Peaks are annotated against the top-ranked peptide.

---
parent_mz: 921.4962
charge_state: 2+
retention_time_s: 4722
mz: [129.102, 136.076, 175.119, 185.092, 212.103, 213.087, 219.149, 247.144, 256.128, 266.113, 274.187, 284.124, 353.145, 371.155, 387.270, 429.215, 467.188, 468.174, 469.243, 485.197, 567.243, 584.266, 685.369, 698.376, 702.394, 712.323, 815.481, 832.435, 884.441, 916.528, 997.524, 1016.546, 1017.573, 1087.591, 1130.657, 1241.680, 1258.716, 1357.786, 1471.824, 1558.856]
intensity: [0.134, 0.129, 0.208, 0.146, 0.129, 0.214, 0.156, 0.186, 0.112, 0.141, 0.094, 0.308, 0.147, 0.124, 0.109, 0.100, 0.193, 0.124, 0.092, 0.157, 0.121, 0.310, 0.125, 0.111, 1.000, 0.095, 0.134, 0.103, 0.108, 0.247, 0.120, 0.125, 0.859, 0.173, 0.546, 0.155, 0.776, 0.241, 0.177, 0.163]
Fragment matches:
* 175.119 = y1
* 274.187 = y2
* 387.270 = y3
* 702.394 = y5
* 815.481 = y6
* 916.528 = y7
* 1017.573 = y8
* 1130.657 = y9
* 1258.716 = y10
* 1357.786 = y11
* 1471.824 = y12
* 1558.856 = y13
* 213.087 = b2
* 284.124 = b3
* 371.155 = b4
* 485.197 = b5
* 584.266 = b6
* 712.323 = b7
* 685.369 = y5-NH3
* 1241.680 = y10-NH3
* 266.113 = b3-H2O
* 353.145 = b4-H2O
* 467.188 = b5-H2O
* 468.174 = b5-NH3
* 567.243 = b6-NH3
* 185.092 = a2
* 256.128 = a3
* 429.215 = int(IPW[Dioxidation])
* 469.243 = int(PASNV)
Rank 1: DPASNVQITTIPW[Dioxidation]IVR [90%]
Modified residues: dioxidation on W13; Elemental formula: C82H132N22O26; Intensity explained: 83%; Order not fixed by the main ion series: D1-P2, P12-W13

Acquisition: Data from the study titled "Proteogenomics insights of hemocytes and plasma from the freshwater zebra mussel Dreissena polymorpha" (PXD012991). The sample was taken from Dreissena polymorpha. Protein cleavage by trypsin. For these measurements the instrument was Q Exactive.